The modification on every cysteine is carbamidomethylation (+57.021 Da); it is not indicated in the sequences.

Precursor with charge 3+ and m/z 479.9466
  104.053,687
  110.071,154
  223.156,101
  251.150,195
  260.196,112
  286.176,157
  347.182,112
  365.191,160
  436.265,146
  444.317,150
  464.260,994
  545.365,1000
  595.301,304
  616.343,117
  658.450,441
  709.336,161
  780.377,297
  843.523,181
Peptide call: HINVMNAITALLK, 99%
PTMs: none
Elemental formula: C64H112N18O17S
Calculated monoisotopic mass: 1436.8174 Da
Intensity explained: 98%
Cleavages seen: 9 of 12
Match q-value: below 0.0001
Protein match: Ribosomal L1 domain-containing protein 1 (NEZAVI_LOCUS1153, A0A9P0H034)
Location: 292-304
Observed mass: 1436.818 Da
Stretches of unproven order: H1-I2, A10-L11, L12-K13
Marked peaks: imm. M at 104.053; imm. H at 110.071; a2 at 223.156; b2 at 251.150; y2 at 260.196; int. AIT at 286.176; b3-H2O at 347.182; b3 at 365.191; a4 at 436.265; y4 at 444.317; b4 at 464.260; y5 at 545.365; b5 at 595.301; y6 at 658.450; b6 at 709.336; b7 at 780.377; y8 at 843.523

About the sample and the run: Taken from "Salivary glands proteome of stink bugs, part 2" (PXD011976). Sample from Nezara viridula. Sample conditions: material: salivary glands; sex and stage: mature female; extract: soluble protein extract, trypsin digest. Enzyme: trypsin. Spectra from Q Exactive Plus.